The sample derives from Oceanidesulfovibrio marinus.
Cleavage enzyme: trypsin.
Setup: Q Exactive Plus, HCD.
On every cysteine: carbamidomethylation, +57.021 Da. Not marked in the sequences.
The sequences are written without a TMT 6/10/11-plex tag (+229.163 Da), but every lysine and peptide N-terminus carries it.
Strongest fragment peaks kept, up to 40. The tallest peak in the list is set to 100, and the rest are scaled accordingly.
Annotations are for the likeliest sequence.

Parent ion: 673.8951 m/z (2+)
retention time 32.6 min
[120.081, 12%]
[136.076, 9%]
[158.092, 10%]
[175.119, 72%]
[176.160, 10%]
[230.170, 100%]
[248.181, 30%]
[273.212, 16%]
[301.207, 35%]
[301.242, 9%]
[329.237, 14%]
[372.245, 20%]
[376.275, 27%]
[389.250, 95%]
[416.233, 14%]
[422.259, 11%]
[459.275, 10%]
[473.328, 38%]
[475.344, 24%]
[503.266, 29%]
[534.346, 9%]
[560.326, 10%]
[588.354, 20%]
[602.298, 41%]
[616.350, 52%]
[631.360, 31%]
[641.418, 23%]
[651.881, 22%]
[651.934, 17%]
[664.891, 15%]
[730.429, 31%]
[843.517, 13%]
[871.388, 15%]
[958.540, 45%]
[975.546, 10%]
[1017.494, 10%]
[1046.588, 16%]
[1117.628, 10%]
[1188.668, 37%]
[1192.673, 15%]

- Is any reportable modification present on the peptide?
  Negative.

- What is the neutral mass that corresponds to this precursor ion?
  Neutral mass = 2 × (m/z − 1.00728) = 1345.776 Da.

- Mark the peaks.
  - intact tag, 230.17
- y3, 389.25
- y1, 175.12
- b8, 958.54
- b1, 301.21
- b5, 631.36
- b6, 730.43
- b2, 372.25
- y10, 1046.59
- a1, 273.21
- prec-H2O 2+, 664.89
- b7, 843.52
- y9, 975.55
- b4, 560.33
- y1-NH3, 158.09
- b3, 459.28

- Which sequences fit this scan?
  - AASTAVLDTIR (99%)

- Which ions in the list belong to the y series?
  y1, y3, y9 and y10.

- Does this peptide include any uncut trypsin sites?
  None were missed.

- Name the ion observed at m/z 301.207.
  The peak at m/z 301.207 is the ion b1, which here means the first residue (A), charge 1+.

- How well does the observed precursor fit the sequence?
  The calculated m/z comes out at 673.8957, for an error of -0.9 ppm.